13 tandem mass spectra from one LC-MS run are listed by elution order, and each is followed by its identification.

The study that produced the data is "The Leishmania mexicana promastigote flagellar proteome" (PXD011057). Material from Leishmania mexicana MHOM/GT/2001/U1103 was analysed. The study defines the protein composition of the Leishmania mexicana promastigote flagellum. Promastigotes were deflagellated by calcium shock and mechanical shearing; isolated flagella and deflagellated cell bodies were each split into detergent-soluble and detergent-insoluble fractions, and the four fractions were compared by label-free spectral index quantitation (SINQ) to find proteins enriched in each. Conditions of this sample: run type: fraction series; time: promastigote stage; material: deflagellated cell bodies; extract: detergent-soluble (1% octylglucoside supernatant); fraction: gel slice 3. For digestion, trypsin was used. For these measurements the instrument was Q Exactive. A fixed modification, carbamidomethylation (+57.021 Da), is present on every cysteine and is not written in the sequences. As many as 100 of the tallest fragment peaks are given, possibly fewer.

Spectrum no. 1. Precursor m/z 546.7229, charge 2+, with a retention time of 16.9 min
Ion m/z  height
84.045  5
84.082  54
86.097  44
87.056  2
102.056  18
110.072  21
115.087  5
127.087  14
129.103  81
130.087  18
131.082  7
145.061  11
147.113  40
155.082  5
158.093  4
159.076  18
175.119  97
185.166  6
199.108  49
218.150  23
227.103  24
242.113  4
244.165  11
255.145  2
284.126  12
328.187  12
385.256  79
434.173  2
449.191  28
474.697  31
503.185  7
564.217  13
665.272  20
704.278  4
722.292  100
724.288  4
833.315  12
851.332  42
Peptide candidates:
* SGPEGTDCNR (confidence 99%)
Annotation: y1 = 175.119 | y3 = 449.191 | y4 = 564.217 | y5 = 665.272 | y6 = 722.292 | y7 = 851.332 | y8²⁺ = 474.697 | b2 = 145.061 | b3 = 242.113 | y1-NH3 = 158.093 | y6-H2O = 704.278 | y7-H2O = 833.315 | internal GPE = 284.126 | immonium E-H2O = 84.045 | immonium N = 87.056 | immonium E = 102.056

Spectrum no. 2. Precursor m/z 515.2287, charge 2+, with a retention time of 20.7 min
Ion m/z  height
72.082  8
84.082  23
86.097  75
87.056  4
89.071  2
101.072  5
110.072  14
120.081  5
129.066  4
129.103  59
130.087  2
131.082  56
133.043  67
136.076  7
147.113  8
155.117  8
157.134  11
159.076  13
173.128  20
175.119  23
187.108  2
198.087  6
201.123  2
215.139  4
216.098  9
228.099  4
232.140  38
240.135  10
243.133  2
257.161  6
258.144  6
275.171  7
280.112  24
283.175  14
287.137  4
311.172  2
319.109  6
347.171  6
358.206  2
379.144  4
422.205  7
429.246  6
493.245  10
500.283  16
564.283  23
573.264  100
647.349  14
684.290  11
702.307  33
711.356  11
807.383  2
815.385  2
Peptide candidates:
* SACFAAM[Oxidation]QK (confidence 99%)
Annotation: y1 = 147.113 | y2 = 275.171 | y3 = 422.205 | y4 = 493.245 | y5 = 564.283 | y6 = 711.356 | b2 = 159.076 | b3 = 319.109 | y1-H2O = 129.103 | y1-NH3 = 130.087 | y2-H2O = 257.161 | y2-NH3 = 258.144 | y3-CH4SO = 358.206 | y4-CH4SO = 429.246 | y5-CH4SO = 500.283 | y6-CH4SO = 647.349 | y7-CH4SO = 807.383 | a2 = 131.082 | immonium K-NH3 = 84.082 | immonium Q = 101.072 | immonium F = 120.081 | immonium C(cam) = 133.043

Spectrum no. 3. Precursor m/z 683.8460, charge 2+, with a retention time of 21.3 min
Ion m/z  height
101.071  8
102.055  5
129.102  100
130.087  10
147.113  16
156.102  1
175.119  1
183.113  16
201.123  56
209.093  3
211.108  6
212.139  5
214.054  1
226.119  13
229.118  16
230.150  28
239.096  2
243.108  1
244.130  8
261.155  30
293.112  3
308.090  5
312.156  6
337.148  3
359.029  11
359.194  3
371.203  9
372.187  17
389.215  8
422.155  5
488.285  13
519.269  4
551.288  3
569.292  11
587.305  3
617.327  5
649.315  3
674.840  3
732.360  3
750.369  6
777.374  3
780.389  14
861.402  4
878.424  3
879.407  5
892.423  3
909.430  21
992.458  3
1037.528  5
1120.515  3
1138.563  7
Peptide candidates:
* EVTKEYEVQNK (confidence 99%)
Annotation: y1 = 147.113 | y2 = 261.155 | y3 = 389.215 | y4 = 488.285 | y5 = 617.327 | y6 = 780.389 | y7 = 909.430 | y8 = 1037.528 | y8²⁺ = 519.269 | y9 = 1138.563 | b2 = 229.118 | b5 = 587.305 | b6 = 750.369 | b7 = 879.407 | y1-H2O = 129.102 | y1-NH3 = 130.087 | y2-NH3 = 244.130 | y3-H2O = 371.203 | y3-NH3 = 372.187 | b2-H2O = 211.108 | b3-H2O = 312.156 | b5-H2O = 569.292 | b6-H2O = 732.360 | b7-H2O = 861.402 | a1 = 102.055 | a2 = 201.123 | precursor-H2O²⁺ = 674.840 | internal TK-H2O = 212.139 | internal TK = 230.150 | internal QN = 243.108 | internal EY = 293.112 | internal TKE = 359.194 | internal EYE = 422.155 | immonium Q = 101.071

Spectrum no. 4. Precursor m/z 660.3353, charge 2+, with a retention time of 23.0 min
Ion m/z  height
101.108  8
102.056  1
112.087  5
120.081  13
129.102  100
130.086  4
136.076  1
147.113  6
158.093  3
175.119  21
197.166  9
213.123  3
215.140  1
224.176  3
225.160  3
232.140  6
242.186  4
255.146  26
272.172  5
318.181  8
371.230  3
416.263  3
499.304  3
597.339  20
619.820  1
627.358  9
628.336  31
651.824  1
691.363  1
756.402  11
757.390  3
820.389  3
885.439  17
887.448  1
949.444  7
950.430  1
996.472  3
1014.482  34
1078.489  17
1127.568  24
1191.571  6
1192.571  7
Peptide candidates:
* KLEEEQM[Oxidation]ALGR (confidence 99%)
Annotation: y1 = 175.119 | y2 = 232.140 | y4 = 416.263 | y6 = 691.363 | y7 = 820.389 | y8 = 949.444 | y9 = 1078.489 | y10 = 1191.571 | b2 = 242.186 | b3 = 371.230 | y1-NH3 = 158.093 | y5-CH4SO = 499.304 | y6-CH4SO = 627.358 | y7-CH4SO = 756.402 | y8-CH4SO = 885.439 | y9-CH4SO = 1014.482 | y10-CH4SO = 1127.568 | b2-H2O = 224.176 | b2-NH3 = 225.160 | a1 = 101.108 | precursor-CH4SO²⁺ = 628.336 | precursor-NH3²⁺ = 651.824 | immonium E = 102.056 | immonium R-NH3 = 112.087 | y10 13C = 1192.571

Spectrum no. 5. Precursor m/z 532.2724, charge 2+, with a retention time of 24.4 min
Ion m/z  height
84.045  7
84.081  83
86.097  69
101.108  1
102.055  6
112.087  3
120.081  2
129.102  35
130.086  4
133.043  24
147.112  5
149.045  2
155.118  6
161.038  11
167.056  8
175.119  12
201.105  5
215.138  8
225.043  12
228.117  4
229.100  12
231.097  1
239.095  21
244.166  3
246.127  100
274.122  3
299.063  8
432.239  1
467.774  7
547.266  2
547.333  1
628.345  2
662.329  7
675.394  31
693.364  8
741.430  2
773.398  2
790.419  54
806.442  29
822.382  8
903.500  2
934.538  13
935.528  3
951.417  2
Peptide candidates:
* CIDGAFRPK (confidence 99%)
Annotation: y1 = 147.112 | y2 = 244.166 | y4 = 547.333 | y6 = 675.394 | y7 = 790.419 | y8 = 903.500 | b2 = 274.122 | y1-H2O = 129.102 | y1-NH3 = 130.086 | y7-NH3 = 773.398 | a1 = 133.043 | a2 = 246.127 | immonium K-NH3 = 84.081 | immonium L/I = 86.097 | immonium K = 101.108 | immonium R-NH3 = 112.087 | immonium F = 120.081

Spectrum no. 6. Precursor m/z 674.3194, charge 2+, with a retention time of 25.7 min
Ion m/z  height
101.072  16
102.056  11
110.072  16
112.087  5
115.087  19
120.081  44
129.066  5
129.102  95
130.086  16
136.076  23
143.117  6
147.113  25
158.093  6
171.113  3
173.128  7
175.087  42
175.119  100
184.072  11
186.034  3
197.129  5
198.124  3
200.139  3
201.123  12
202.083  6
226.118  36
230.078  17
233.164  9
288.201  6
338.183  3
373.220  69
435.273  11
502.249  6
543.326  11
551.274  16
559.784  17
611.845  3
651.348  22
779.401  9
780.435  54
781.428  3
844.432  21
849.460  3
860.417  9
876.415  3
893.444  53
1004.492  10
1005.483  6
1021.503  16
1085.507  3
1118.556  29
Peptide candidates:
* NDPQNQSEFIR (confidence 99%)
Annotation: y1 = 175.119 | y2 = 288.201 | y3 = 435.273 | y5 = 651.348 | y6 = 779.401 | y7 = 893.444 | y8 = 1021.503 | y9 = 1118.556 | y9²⁺ = 559.784 | b2 = 230.078 | y1-NH3 = 158.093 | y7-NH3 = 876.415 | y8-NH3 = 1004.492 | y8-H2O²⁺ = 502.249 | y9-NH3²⁺ = 551.274 | a2 = 202.083 | internal PQ-CO = 198.124 | internal PQ = 226.118 | immonium Q = 101.072 | immonium E = 102.056 | immonium R-NH3 = 112.087 | immonium F = 120.081

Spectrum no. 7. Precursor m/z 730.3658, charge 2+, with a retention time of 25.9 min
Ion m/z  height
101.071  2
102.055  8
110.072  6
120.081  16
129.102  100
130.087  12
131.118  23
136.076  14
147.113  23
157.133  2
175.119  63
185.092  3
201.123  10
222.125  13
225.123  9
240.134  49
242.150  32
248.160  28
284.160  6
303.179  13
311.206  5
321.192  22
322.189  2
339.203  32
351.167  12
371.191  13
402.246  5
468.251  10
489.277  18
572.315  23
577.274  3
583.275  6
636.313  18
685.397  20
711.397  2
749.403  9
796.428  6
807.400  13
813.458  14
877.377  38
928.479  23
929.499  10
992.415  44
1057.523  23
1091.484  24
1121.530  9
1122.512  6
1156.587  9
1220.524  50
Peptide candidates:
* [Gln->pyro-Glu]-QKVEDQIM[Oxidation]SVQR (confidence 99%)
Annotation: y1 = 175.119 | y2 = 303.179 | y3 = 402.246 | y4 = 489.277 | y5 = 636.313 | y6 = 749.403 | y9 = 1121.530 | b2 = 240.134 | b3 = 339.203 | b4 = 468.251 | b5 = 583.275 | y5-CH4SO = 572.315 | y6-CH4SO = 685.397 | y7-CH4SO = 813.458 | y9-CH4SO = 1057.523 | b2-H2O = 222.125 | b3-H2O = 321.192 | b7-NH3 = 807.400 | a3 = 311.206 | immonium Q = 101.071 | immonium E = 102.055

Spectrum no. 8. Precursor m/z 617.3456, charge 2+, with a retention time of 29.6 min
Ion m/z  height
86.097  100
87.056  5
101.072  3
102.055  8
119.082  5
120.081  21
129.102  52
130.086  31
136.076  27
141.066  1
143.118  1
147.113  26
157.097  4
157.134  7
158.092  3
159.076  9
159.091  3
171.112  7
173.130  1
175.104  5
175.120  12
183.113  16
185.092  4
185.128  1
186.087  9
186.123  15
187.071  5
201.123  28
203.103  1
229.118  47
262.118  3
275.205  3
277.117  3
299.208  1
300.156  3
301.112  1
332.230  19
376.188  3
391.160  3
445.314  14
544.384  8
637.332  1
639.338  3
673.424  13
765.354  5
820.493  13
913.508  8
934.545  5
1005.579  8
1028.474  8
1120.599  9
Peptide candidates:
* LDANFEVLGKK (confidence 99%)
Annotation: y1 = 147.113 | y2 = 275.205 | y3 = 332.230 | y4 = 445.314 | y5 = 544.384 | y6 = 673.424 | y7 = 820.493 | y8 = 934.545 | y9 = 1005.579 | y10 = 1120.599 | b2 = 229.118 | b3 = 300.156 | y1-H2O = 129.102 | y1-NH3 = 130.086 | a2 = 201.123 | internal LG-CO = 143.118 | internal AN-CO = 158.092 | internal DA-CO = 159.076 | internal LG = 171.112 | internal AN = 186.087 | internal GK = 186.123 | internal DA = 187.071 | internal NF = 262.118 | internal FE = 277.117 | internal LGK = 299.208 | internal DAN = 301.112 | internal FEV = 376.188 | internal NFE = 391.160 | immonium L/I = 86.097 | immonium N = 87.056 | immonium E = 102.055 | immonium F = 120.081

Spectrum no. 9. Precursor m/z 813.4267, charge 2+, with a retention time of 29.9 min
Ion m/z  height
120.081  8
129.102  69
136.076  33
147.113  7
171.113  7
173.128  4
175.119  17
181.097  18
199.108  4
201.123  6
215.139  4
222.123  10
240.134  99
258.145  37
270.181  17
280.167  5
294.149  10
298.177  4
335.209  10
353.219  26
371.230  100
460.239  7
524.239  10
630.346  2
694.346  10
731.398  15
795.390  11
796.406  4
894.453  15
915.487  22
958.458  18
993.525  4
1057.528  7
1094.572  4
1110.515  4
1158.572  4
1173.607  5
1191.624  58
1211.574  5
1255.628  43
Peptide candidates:
* EKIPTVYTGLTEM[Oxidation]K (confidence 99%)
Annotation: y1 = 147.113 | y2 = 294.149 | y4 = 524.239 | y6 = 694.346 | y7 = 795.390 | y8 = 958.458 | y9 = 1057.528 | y10 = 1158.572 | y11 = 1255.628 | b2 = 258.145 | b3 = 371.230 | y1-H2O = 129.102 | y4-CH4SO = 460.239 | y6-CH4SO = 630.346 | y7-CH4SO = 731.398 | y8-CH4SO = 894.453 | y9-CH4SO = 993.525 | y10-CH4SO = 1094.572 | y11-CH4SO = 1191.624 | b2-H2O = 240.134 | b3-H2O = 353.219 | b8-NH3 = 915.487 | internal GL = 171.113 | internal TV-CO = 173.128 | internal PT-H2O = 181.097 | internal PT = 199.108 | internal TV = 201.123 | internal LT = 215.139 | internal PTV-H2O = 280.167 | internal PTV = 298.177 | immonium Y = 136.076

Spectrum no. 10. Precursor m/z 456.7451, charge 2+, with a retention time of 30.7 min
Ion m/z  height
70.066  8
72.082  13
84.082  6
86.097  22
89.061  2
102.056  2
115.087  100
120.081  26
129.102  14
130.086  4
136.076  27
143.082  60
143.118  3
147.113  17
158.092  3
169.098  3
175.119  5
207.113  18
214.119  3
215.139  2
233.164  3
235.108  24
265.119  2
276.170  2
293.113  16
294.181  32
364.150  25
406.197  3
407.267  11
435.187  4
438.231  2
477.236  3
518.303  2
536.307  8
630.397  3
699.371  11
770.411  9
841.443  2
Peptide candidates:
* AAAYEIFK (confidence 99%)
Annotation: y1 = 147.113 | y2 = 294.181 | y3 = 407.267 | y4 = 536.307 | y5 = 699.371 | y6 = 770.411 | y7 = 841.443 | b2 = 143.082 | b3 = 214.119 | y1-H2O = 129.102 | y1-NH3 = 130.086 | y2-H2O = 276.170 | y4-H2O = 518.303 | a2 = 115.087 | internal AY-CO = 207.113 | internal AY = 235.108 | internal YE-CO = 265.119 | internal YE = 293.113 | internal AYE = 364.150 | internal YEI = 406.197 | internal AAYE = 435.187 | internal AYEI = 477.236 | immonium K-NH3 = 84.082 | immonium L/I = 86.097 | immonium E = 102.056 | immonium F = 120.081 | immonium Y = 136.076

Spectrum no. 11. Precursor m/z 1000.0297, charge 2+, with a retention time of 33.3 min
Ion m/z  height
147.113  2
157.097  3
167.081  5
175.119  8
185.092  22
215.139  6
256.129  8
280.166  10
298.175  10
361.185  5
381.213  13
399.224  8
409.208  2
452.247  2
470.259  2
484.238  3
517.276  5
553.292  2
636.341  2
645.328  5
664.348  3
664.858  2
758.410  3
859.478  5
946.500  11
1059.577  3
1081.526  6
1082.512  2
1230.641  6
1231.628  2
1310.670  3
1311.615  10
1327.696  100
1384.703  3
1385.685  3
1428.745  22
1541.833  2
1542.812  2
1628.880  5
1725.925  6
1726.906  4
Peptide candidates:
* TTAPSLTPGNLSTLQGVGER (confidence 99%)
Annotation: y1 = 175.119 | y3 = 361.185 | y5 = 517.276 | y6 = 645.328 | y7 = 758.410 | y8 = 859.478 | y9 = 946.500 | y10 = 1059.577 | y12 = 1230.641 | y13 = 1327.696 | y13²⁺ = 664.348 | y14 = 1428.745 | y15 = 1541.833 | y16 = 1628.880 | y17 = 1725.925 | y13-NH3 = 1310.670 | b2-H2O = 185.092 | b3-H2O = 256.129 | b6-H2O = 553.292 | internal GV = 157.097 | internal LT = 215.139 | internal PSL-H2O = 280.166 | internal PSL = 298.175 | internal PSLT = 399.224

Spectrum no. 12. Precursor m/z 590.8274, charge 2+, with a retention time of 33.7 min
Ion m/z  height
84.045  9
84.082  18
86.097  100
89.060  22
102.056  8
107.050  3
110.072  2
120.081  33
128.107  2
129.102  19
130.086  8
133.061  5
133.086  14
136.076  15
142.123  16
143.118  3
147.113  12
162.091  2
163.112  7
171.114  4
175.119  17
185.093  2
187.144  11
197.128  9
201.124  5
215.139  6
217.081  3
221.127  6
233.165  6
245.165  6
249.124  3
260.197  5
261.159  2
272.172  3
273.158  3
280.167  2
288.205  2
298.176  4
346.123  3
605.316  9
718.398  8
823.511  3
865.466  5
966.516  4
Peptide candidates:
* ITTFISEELK (confidence 99%)
Annotation: y1 = 147.113 | y2 = 260.197 | y5 = 605.316 | y6 = 718.398 | y7 = 865.466 | y8 = 966.516 | b2 = 215.139 | y1-H2O = 129.102 | y1-NH3 = 130.086 | b2-H2O = 197.128 | b3-H2O = 298.176 | a2 = 187.144 | internal IS = 201.124 | internal SE = 217.081 | internal TF-CO = 221.127 | internal FI-CO = 233.165 | internal TF = 249.124 | internal FI = 261.159 | internal SEE = 346.123 | immonium E-H2O = 84.045 | immonium K-NH3 = 84.082 | immonium L/I = 86.097 | immonium E = 102.056 | immonium F = 120.081

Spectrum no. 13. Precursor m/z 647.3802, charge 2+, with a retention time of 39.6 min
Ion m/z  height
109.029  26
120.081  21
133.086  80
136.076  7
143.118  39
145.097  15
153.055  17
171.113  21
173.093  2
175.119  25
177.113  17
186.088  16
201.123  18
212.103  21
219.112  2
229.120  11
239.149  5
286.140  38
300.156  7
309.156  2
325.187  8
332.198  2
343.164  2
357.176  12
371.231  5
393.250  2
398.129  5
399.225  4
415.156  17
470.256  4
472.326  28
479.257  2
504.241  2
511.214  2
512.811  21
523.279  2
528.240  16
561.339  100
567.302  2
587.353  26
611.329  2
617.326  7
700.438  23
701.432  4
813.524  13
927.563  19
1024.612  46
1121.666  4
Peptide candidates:
* TAPPNLIDALLR (confidence 99%)
Annotation: y1 = 175.119 | y4 = 472.326 | y5 = 587.353 | y6 = 700.438 | y7 = 813.524 | y8 = 927.563 | y9 = 1024.612 | y9²⁺ = 512.811 | y10 = 1121.666 | y10²⁺ = 561.339 | b2 = 173.093 | a2 = 145.097 | internal ID-CO = 201.123 | internal PN = 212.103 | internal ID = 229.120 | internal IDA = 300.156 | internal PPN = 309.156 | internal PNL = 325.187